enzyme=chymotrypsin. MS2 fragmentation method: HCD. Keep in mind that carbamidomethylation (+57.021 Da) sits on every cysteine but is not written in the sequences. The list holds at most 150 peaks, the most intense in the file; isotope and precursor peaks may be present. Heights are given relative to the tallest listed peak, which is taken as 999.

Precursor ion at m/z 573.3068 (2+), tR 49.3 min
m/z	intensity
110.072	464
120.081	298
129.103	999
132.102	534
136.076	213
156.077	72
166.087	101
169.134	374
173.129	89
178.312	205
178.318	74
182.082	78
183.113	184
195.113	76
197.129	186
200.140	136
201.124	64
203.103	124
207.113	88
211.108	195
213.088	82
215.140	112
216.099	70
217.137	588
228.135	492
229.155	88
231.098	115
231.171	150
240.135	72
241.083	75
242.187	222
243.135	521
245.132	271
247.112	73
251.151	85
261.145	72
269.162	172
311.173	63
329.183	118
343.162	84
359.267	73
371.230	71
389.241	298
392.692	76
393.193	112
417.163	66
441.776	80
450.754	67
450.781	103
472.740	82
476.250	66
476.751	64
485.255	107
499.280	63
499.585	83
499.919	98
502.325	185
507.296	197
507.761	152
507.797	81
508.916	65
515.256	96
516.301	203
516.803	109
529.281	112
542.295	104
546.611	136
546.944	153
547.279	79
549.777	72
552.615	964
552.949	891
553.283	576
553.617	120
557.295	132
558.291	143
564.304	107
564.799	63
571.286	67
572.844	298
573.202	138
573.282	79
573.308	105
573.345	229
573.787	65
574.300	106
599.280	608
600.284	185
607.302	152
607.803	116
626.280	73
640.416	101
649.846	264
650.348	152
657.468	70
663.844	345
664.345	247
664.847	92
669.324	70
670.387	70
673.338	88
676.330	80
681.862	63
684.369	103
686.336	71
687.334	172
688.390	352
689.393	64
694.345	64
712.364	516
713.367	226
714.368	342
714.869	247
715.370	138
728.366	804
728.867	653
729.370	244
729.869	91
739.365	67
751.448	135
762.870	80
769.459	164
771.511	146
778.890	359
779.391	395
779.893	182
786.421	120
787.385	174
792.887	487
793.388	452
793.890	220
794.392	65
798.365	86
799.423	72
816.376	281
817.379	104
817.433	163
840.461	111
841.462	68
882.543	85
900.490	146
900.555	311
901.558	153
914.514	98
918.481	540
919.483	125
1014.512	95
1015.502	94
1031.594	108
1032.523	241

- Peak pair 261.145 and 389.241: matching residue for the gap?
  Delta = 128.096; match: lysine (K) (residue mass 128.095).

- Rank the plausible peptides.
  * LNTEGELKEL: high, 99%

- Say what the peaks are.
  918.481,y(8)
132.102,y(1)
243.135,y(2)-H2O
228.135,b(2)
688.390,y(6)
389.241,y(3)
1032.523,y(9)
211.108,b(2)-NH3
502.325,y(4)
817.433,y(7)
507.761,b(9)++
200.140,a(2)
919.483,y(8) 13C
329.183,b(3)
564.304,precursor-H2O++
573.308,precursor++
1014.512,b(9)
1015.502,y(9)-NH3
626.280,b(6)-H2O
799.423,y(7)-H2O
261.145,y(2)
371.230,y(3)-H2O
739.365,b(7)-H2O
417.163,int(TEGE)
689.393,y(6) 13C
564.799,precursor-NH3++
311.173,b(3)-H2O

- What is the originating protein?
  Thyrotropin-releasing hormone-degrading ectoenzyme (TRHDE, Q9UKU6), residues 1014 to 1023.

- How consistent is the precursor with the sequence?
  The mass error is +1.3 ppm, as the calculated m/z is 573.3061.